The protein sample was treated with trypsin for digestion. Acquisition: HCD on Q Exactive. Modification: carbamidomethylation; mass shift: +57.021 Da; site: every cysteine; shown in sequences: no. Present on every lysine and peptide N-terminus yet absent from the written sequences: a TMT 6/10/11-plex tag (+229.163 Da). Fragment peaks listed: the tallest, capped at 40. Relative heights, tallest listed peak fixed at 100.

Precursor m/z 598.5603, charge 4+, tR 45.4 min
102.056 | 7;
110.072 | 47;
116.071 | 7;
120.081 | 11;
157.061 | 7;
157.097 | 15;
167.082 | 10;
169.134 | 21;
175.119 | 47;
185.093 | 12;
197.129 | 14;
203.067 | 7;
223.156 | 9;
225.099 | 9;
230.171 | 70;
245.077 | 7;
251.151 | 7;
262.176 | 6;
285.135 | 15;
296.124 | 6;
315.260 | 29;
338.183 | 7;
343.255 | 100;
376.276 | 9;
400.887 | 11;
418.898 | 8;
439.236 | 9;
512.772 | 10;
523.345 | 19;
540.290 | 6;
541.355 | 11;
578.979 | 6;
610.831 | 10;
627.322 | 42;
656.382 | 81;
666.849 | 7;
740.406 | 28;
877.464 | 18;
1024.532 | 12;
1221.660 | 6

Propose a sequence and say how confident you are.
LPTDPSSDEPVFHISHIDR
Posterior probability: 99%
Alternative assignments: nothing close

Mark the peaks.
102.056 is immonium E; 110.072 is immonium H; 120.081 is immonium F; 157.097 is internal PS-CO; 167.082 is internal PS-H2O; 169.134 is internal PV-CO; 175.119 is y1; 185.093 is internal PS; 197.129 is internal PV; 203.067 is internal SD; 223.156 is internal HI-CO; 225.099 is internal SH; 230.171 is cleaved tag; 245.077 is internal DE; 251.151 is internal HI; 285.135 is internal FH; 315.260 is a1; 338.183 is internal HIS; 343.255 is b1; 439.236 is y7²⁺; 512.772 is y8²⁺; 523.345 is b3-H2O; 540.290 is y4; 541.355 is b3; 610.831 is y10²⁺; 627.322 is y5; 656.382 is b4; 740.406 is y6; 877.464 is y7; 1024.532 is y8